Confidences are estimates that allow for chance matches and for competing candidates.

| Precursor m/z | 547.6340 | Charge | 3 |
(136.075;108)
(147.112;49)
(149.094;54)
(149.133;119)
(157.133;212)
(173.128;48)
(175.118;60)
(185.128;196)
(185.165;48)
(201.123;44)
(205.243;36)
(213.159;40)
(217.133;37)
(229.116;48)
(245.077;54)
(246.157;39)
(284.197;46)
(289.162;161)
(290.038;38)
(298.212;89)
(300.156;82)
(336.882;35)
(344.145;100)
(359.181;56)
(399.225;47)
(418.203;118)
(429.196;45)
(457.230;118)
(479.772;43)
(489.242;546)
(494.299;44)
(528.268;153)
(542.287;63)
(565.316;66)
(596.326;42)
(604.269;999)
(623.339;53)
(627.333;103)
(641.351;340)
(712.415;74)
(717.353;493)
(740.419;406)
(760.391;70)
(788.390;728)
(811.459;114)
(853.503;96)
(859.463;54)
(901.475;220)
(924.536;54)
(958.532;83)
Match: LALVDEVIALDAENR
Match probability: 99%
Alternatives: none found
Molecular formula: C71H121N19O25
Monoisotopic mass: 1639.8781 Da
Mass error: +1.3 ppm
Share of listed intensity explained: 80%
Bonds covered: 11 of 14
Source protein: Serine--tRNA ligase (serS, A0ABV1DE01)
Location: 27-41
Taxon: Enterocloster hominis
Neutral mass: 1639.880 Da
Peak labels:
175.118,y1
289.162,y2
418.203,y3
489.242,y4
604.269,y5
717.353,y6
359.181,y6++
788.390,y7
901.475,y8
185.128,b2
298.212,b3
641.351,b6
740.419,b7
853.503,b8
924.536,b9
494.299,b5-H2O
623.339,b6-H2O
157.133,a2
185.165,int(LV-CO)
201.123,int(EV-CO)
213.159,int(LV)
229.116,int(EV)
245.077,int(DE)
284.197,int(ALV)
300.156,int(ALD)
344.145,int(VDE)
399.225,int(ALVD)
429.196,int(LDAE)
457.230,int(LVDE)

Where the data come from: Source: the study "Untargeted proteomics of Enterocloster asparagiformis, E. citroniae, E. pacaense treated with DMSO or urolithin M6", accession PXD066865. Protease used: trypsin. The instrument in this experiment was Orbitrap Fusion.